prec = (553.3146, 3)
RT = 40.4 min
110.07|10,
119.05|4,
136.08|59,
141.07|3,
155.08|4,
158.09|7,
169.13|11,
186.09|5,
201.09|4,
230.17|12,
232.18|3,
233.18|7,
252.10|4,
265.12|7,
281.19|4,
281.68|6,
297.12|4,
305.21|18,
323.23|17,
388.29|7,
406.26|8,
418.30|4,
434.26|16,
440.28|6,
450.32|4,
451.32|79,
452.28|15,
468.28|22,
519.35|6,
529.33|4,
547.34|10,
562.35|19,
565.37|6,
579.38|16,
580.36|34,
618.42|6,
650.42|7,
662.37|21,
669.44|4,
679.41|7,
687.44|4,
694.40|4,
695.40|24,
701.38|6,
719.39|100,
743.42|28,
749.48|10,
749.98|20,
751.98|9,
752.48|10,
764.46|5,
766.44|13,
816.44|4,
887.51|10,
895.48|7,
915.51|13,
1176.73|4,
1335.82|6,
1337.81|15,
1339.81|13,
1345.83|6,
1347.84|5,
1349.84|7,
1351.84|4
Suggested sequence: [TMTpro]-ELDGPVYEK[TMTpro] (0.99)
Error: -0.0 ppm; Intensity explained: 55%; Bond coverage: 8 of 8
Fragment matches: 451.32: y1 +K[TMTpro]; 580.36: y2 +E; 743.42: y3 +Y; 434.26: b1 +[TMTpro]-E; 547.34: b2 +L; 662.37: b3 +D; 719.39: b4 +G; 816.44: b5 +P; 915.51: b6 +V; 562.35: y2-H2O; 281.68: y2-H2O++; 529.33: b2-H2O; 701.38: b4-H2O; 406.26: a1; 519.35: a2; 887.51: a6; 155.08: internal GP; 136.08: imm. Y; 305.21: cleaved tag

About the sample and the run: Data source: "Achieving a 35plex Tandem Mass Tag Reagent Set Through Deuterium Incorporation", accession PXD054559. Sample organism: Homo sapiens. Experimental condition: material: cells. The proteins were cleaved with trypsin. Fragmentation was carried out by HCD.